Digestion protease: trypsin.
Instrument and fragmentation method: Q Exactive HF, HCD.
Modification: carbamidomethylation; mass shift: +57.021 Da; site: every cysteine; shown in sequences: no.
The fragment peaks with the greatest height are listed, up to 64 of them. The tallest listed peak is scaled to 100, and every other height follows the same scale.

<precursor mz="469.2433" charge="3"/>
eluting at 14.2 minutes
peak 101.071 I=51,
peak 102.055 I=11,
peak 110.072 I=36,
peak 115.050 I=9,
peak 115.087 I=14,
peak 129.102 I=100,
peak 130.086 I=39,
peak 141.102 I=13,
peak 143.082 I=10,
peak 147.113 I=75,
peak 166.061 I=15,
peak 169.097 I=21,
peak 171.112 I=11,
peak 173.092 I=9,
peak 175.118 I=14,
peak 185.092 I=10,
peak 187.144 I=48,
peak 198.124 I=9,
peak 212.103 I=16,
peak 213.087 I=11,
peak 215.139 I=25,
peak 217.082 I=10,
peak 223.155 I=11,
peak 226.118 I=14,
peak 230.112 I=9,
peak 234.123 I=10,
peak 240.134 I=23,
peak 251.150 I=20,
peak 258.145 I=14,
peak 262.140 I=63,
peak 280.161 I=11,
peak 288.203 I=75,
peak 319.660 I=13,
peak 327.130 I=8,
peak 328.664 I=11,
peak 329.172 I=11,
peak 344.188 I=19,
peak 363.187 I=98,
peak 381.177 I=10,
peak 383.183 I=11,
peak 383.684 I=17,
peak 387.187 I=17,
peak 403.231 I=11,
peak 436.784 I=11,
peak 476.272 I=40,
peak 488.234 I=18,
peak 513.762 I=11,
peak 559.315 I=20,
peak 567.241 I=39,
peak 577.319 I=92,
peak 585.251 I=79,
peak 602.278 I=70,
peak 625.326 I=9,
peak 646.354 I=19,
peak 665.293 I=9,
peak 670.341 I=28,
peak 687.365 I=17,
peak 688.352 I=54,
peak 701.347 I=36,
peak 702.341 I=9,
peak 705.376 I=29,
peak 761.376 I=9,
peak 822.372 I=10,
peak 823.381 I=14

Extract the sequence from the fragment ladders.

The neutral mass is 1404.708 Da for the 3+ precursor at m/z 469.2433.

We read the y series from the C-terminus, starting from water plus a proton (19.018):
y1 147.113: +128.095 = K
y2 262.140: +115.027 = D
y3 363.187: +101.047 = T
y4 476.272: +113.085 = L/I
y5 577.319: +101.047 = T
y6 705.376: +128.057 = Q
MH+ exceeds the last y ion by 700.34, corresponding to an unresolved gap

The b ladder begins at 1.007 (a proton) and is read from the N-terminus:
b2 258.145: +257.138 = a gap that fits E + K, or R + T (order open)
b3 387.187: +129.042 = E
b4 488.234: +101.047 = T
b5 602.278: +114.044 = N
b6 701.347: +99.069 = V

These singly charged ions give only part of the sequence: <257.138>ETNVQTLTDK. Mass does not tell L from I, so L stands for either.

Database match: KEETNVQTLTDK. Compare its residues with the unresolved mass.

Gap 257.138 -> KE (257.138)
Its calculated mass is 1404.710 Da, and the precursor gives 1404.708.

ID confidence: confident
Explained peaks:
129.102	y1-18
363.187	y3
577.319	y5
585.251	b5-17
147.113	y1
602.278	b5
262.140	y2
688.352	y6-17
101.071	Q immonium
187.144	internal TL-28
476.272	y4
130.086	y1-17
701.347	b6
705.376	y6
215.139	internal TL
240.134	b2-18
344.188	y6-18^2
488.234	b4
687.365	y6-18
387.187	b3
212.103	internal QT-18
258.145	b2
102.055	E immonium
280.161	y5-18^2
513.762	b9-17^2
185.092	b3-18^2
217.082	internal TD
230.112	internal QT
173.092	y3-18^2